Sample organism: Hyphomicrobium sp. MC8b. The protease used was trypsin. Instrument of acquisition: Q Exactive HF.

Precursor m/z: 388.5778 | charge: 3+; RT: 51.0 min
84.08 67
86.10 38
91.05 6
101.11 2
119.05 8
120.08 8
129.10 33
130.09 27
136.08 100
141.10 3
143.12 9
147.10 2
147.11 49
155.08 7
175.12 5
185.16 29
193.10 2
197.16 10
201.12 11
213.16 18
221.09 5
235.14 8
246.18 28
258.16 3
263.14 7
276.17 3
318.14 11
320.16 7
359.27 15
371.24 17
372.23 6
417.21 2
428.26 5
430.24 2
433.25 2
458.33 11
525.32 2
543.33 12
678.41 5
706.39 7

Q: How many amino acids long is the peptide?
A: Peptide length = 10 residues.

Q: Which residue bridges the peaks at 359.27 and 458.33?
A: Subtraction gives 99.06, which matches the residue mass of valine (V) (99.07).

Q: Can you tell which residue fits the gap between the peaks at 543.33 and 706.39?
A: Difference 163.06, in line with tyrosine (Y) (residue mass 163.06).

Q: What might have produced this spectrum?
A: KFLPGYVLVK
Estimated confidence: almost certain, 99%

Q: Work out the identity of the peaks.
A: {"136.08": "imm(Y)", "84.08": "imm(K-NH3)", "147.11": "y1", "86.10": "imm(L/I)", "129.10": "y1-H2O", "185.16": "internal VL-CO", "246.18": "y2", "130.09": "y1-NH3", "213.16": "internal VL", "371.24": "b3-H2O", "359.27": "y3", "543.33": "b5", "318.14": "internal PGY", "458.33": "y4", "120.08": "imm(F)", "235.14": "b4-NH3++", "263.14": "internal YV", "155.08": "internal PG", "706.39": "b6", "320.16": "internal GYV", "372.23": "b3-NH3", "221.09": "internal GY", "678.41": "y6", "258.16": "b2-H2O", "276.17": "b2", "525.32": "b5-H2O", "101.11": "a1", "433.25": "internal GYVL", "193.10": "internal GY-CO"}